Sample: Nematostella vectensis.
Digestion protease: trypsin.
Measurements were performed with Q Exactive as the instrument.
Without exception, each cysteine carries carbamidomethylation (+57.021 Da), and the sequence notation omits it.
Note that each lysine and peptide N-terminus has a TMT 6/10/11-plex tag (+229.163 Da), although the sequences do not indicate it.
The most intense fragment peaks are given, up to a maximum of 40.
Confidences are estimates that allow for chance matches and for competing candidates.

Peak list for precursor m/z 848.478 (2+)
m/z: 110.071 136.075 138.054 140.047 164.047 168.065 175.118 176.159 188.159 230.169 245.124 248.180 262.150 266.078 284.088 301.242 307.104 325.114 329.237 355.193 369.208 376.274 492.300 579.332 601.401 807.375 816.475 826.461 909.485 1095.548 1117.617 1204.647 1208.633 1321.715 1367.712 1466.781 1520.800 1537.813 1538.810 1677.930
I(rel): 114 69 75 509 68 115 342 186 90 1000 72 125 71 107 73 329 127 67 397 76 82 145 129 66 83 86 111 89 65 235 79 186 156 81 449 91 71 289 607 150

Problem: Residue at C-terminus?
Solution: Arginine (R)

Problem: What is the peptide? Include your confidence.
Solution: VYSTTQGELIISR
Certainty: near certain
Next best: nothing close

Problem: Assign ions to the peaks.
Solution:
136.075: imm. Y
175.118: y1
230.169: tag ion
245.124: y2-NH3
262.150: y2
301.242: a1
329.237: b1
492.300: b2
579.332: b3
601.401: y5
909.485: b6
1095.548: b8
1117.617: y10
1204.647: y11
1208.633: b9
1321.715: b10
1367.712: y12

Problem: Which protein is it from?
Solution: Ig-like domain-containing protein (NEMVEDRAFT_v1g41698, A7SSL0), residues 122 to 134.